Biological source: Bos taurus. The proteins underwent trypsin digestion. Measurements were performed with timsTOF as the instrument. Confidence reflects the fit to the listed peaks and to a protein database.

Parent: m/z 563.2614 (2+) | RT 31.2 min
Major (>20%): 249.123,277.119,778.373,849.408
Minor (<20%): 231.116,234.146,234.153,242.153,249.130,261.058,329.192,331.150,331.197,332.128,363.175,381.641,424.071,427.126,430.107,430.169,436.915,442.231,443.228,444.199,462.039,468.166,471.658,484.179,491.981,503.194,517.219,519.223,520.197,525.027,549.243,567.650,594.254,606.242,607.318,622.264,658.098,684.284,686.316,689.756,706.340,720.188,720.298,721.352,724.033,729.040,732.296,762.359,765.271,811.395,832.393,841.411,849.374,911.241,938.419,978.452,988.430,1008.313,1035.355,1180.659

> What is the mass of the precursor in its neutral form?
Neutral mass: 1124.508 Da; formula: (m/z − 1.00728) × 2.

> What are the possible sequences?
- FEAGDFQPSK (99%)

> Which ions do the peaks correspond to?
- 849.408: y(8)
- 277.119: b(2)
- 778.373: y(7)
- 249.123: a(2)
- 978.452: y(9)
- 331.197: y(3)
- 721.352: y(6)
- 234.146: y(2)
- 520.197: b(5)
- 442.231: y(4)-NH3

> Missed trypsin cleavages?
Missed sites: 0.

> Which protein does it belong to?
Cytochrome c oxidase assembly factor 6 homolog (COA6, Q2M2S5), residues 65 to 74.

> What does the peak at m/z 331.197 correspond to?
The m/z 331.197 peak is y(3), meaning the last 3 residues (PSK), charge 1+.

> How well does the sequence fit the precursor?
The calculated m/z comes out at 563.2642, for an error of -5.0 ppm.